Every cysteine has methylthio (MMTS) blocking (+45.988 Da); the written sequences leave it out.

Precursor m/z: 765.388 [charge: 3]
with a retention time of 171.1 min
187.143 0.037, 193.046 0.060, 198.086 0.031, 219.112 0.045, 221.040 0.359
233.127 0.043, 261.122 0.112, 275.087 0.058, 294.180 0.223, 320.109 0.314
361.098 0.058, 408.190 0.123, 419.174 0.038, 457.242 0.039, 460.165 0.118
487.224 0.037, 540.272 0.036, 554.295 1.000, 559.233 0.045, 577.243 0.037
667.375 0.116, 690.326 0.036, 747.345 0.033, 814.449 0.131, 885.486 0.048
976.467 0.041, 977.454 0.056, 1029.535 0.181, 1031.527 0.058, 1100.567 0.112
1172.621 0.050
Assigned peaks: 294.180 is y2 +FK, 457.242 is y3 +Y, 554.295 is y4 +P, 667.375 is y5 +I, 814.449 is y6 +F, 885.486 is y7 +A, 1029.535 is y9 +GS, 1100.567 is y10 +A, 221.040 is b2 +CA, 320.109 is b3 +V, 419.174 is b4 +V, 577.243 is b6 +SA, 690.326 is b7 +I, 747.345 is b8 +G, 976.467 is b11 +SAA, 559.233 is b6-H2O, 193.046 is a2, 219.112 is int AF, 233.127 is int PY-CO, 261.122 is int PY, 408.190 is int PYF
Top candidate: CAVVSAIGSAAFAAGSAFIPYFK 90%
PTMs: only the fixed ones
Molecular formula: C107H160N24O28S2
Monoisotopic mass: 2293.1275 Da
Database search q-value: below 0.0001
Protein match: Importin subunit beta-4 (KAP123, P40069)
Organism: Saccharomyces cerevisiae

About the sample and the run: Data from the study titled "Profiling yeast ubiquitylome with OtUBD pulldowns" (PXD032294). The origin of the sample is Saccharomyces cerevisiae. Sample details: material: whole cell lysate, affinity pulldown eluate; medium: YPD; time: mid-exponential phase. Enzymatic digestion was performed using trypsin. Mass spectrometer: Q Exactive.